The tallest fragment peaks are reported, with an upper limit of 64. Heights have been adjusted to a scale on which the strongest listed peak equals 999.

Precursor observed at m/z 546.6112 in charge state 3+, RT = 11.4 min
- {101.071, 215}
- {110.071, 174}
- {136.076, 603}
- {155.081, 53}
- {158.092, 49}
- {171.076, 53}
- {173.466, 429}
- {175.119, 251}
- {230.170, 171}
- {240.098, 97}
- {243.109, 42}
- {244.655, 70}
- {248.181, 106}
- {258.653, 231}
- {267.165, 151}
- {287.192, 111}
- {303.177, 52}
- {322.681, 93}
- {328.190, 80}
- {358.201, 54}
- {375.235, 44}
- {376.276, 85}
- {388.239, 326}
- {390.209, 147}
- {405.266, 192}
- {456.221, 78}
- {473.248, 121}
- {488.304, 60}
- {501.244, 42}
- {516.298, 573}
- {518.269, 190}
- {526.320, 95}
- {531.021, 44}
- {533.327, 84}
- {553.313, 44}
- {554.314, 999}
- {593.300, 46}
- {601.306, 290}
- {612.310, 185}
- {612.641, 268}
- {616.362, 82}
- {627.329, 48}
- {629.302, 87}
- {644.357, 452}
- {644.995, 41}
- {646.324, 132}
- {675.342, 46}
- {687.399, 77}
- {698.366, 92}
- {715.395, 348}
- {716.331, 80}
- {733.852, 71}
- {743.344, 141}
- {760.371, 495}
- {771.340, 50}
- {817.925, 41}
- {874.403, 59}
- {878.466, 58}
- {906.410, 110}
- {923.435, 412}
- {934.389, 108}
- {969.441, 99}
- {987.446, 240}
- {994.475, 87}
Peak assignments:
m/z 101.071: immonium Q
m/z 136.076: immonium Y
m/z 158.092: y1-NH3
m/z 175.119: y1
m/z 230.170: cleaved tag
m/z 243.109: int(NQ)
m/z 303.177: y2
m/z 388.239: b2
m/z 390.209: y3
m/z 488.304: a3
m/z 501.244: y4-NH3
m/z 516.298: b3
m/z 518.269: y4
m/z 616.362: a4
m/z 627.329: b4-NH3
m/z 629.302: y5-NH3
m/z 644.357: b4
m/z 646.324: y5
m/z 687.399: a5
m/z 698.366: b5-NH3
m/z 715.395: b5
m/z 743.344: y6-NH3
m/z 760.371: y6
m/z 878.466: b6
m/z 906.410: y7-NH3
m/z 923.435: y7
m/z 994.475: y8
Putative peptide: [TMT6plex]-SAQQAYNQQSQR - very strong, 99%
Modifications: a TMT 6/10/11-plex tag on the N-terminus
Molecular formula: C64[13C]4H109N22[15N]O24
Monoisotopic mass: 1636.8120 Da
Mass error: -0.2 ppm
Intensity explained: 51%
Cleavages seen: 10 of 11
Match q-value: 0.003
Protein match: LysM domain-containing protein (CTHT_0025200, G0S5W8)
Species: Chaetomium thermophilum
Observed mass: 1636.812 Da
Stretches of unproven order: S1-A2

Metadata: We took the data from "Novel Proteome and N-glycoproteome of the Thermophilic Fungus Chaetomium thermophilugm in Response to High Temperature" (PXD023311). Source organism: Thermochaetoides thermophila. Sample conditions: strain: CGMCC 3.17990; material: mycelium; medium: CCM medium; time: 3 days growth; temperature: 30, 50 and 55 °C mixed in one TMT set; fraction: 3. The proteins had been digested by trypsin. How were the spectra acquired? On Q Exactive Plus, using HCD.